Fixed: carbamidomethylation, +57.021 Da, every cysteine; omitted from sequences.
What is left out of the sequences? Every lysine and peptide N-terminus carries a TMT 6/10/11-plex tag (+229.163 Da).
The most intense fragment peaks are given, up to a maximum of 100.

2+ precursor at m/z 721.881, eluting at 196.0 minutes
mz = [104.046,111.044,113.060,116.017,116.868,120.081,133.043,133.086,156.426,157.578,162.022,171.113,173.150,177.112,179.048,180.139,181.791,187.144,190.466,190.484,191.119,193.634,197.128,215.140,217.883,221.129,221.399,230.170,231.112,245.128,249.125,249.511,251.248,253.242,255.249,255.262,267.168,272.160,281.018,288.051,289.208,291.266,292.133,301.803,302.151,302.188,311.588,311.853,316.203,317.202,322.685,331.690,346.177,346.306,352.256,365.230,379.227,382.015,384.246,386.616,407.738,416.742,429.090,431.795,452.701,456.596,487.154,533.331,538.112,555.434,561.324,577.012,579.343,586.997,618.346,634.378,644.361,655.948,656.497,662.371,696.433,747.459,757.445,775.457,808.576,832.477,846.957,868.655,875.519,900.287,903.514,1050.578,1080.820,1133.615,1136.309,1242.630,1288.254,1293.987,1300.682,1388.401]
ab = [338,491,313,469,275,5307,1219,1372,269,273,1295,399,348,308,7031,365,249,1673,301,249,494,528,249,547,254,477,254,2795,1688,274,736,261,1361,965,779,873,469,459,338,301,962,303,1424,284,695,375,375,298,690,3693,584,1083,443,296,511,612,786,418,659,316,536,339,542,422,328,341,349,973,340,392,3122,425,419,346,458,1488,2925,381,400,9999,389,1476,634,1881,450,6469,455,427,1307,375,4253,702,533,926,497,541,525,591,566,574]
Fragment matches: {"179.048": "y1", "292.133": "y2", "317.202": "b1", "561.324": "b3", "662.371": "b4", "775.457": "b5", "832.477": "b6", "903.514": "b7", "1050.578": "b8", "644.361": "b4-H2O", "757.445": "b5-H2O", "1133.615": "b9-H2O", "289.208": "a1", "533.331": "a3", "634.378": "a4", "747.459": "a5", "875.519": "a7", "171.113": "int(LG)", "187.144": "int(TL-CO)", "197.128": "int(TL-H2O)", "215.140": "int(TL)", "221.129": "int(FT-CO)", "231.112": "int(FT-H2O)", "245.128": "int(PF)", "249.125": "int(FT)", "272.160": "int(TLG)", "346.177": "int(PFT)", "120.081": "imm. F", "133.043": "imm. C(cam)", "230.170": "intact tag"}
Candidate peptides:
1) SPFTLGAFTLC, confident
Modifications: only the fixed ones
Molecular formula: C64[13C]4H104N13[15N]O18S
Matched intensity: 66%
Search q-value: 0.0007
Neutral mass: 1441.747 Da

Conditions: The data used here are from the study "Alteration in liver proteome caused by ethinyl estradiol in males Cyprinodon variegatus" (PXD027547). The sample material stems from Cyprinodon variegatus. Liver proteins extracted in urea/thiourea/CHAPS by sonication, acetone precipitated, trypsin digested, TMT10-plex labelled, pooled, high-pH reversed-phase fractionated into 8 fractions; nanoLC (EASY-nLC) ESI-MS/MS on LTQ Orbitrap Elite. Recorded for this sample: run type: fraction series; material: liver; sex: male; TMT mix: 5 ethinyl estradiol 100 ng/L pools and 5 solvent control (DMSO) pools; time: 7 days exposure. Proteins were cut into peptides with trypsin. Mass spectrometer used: LTQ Orbitrap Elite.